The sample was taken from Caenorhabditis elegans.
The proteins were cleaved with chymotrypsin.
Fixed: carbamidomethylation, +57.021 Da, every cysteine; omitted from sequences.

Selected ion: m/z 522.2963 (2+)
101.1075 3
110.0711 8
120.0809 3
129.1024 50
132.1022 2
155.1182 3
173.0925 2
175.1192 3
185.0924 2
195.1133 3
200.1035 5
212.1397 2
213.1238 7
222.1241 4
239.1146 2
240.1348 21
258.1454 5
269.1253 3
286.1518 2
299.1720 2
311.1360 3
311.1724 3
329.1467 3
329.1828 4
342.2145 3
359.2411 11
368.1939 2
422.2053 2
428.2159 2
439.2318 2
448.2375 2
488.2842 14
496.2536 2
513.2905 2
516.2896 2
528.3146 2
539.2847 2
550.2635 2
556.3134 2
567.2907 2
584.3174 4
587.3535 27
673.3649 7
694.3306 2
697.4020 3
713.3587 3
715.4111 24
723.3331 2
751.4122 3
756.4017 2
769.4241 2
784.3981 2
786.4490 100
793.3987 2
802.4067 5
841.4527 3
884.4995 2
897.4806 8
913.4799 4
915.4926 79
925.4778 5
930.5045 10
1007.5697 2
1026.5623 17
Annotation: 132.10: y1 +L | 359.24: y3 +RA | 488.28: y4 +E | 587.35: y5 +V | 715.41: y6 +Q | 786.45: y7 +A | 915.49: y8 +E | 258.15: b2 +KE | 329.18: b3 +A | 556.31: b5 +QV | 841.45: b7 +ER | 342.21: y3-NH3 | 697.40: y6-H2O | 769.42: y7-NH3 | 897.48: y8-H2O | 240.13: b2-H2O | 311.17: b3-H2O | 439.23: b4-H2O | 539.28: b5-NH3 | 448.24: b8-NH3++ | 101.11: a1 | 528.31: a5 | 513.29: precursor-H2O++ | 200.10: int. AQ | 286.15: int. ER | 299.17: int. AQV | 311.14: int. EAQ-H2O | 329.15: int. EAQ | 428.22: int. EAQV
Peptide: KEAQVERAL
Match confidence: confident
Precursor error: +0.9 ppm | Cleavages seen: 8 of 8 | Taxon: Caenorhabditis elegans | Residues the ladder does not order: none